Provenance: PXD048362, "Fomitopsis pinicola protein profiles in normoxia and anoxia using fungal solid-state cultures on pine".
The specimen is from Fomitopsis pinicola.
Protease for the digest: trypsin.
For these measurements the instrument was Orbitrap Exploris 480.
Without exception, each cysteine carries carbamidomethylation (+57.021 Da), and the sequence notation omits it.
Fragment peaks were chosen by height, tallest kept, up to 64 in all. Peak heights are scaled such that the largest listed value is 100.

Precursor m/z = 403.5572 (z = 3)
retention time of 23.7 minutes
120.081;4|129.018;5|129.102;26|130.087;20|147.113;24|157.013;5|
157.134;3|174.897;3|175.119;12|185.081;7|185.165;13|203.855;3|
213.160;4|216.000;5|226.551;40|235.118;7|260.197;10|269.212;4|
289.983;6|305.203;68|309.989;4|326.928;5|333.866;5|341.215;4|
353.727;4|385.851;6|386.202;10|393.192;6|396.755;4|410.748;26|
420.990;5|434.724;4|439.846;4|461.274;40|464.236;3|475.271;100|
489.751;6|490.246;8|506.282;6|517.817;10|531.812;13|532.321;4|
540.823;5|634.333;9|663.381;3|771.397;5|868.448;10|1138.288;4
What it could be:
#1 LVQPHQISMR: 99%
Calculated monoisotopic mass: 1207.6496 Da; Mass error: +0.2 ppm; Cleavages seen: 7 of 9; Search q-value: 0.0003; Observed mass: 1207.650 Da; Residues the ladder does not order: L1-V2, S8-M9
Ions assigned: y1 = 175.119; a2 = 185.165; b2 = 213.160; b3 = 341.215; y6 2+ = 386.202; y3 = 393.192; y7 2+ = 434.724; y8-H2O 2+ = 489.751; y8-NH3 2+ = 490.246; y4 = 506.282; y5 = 634.333; y6 = 771.397; y7 = 868.448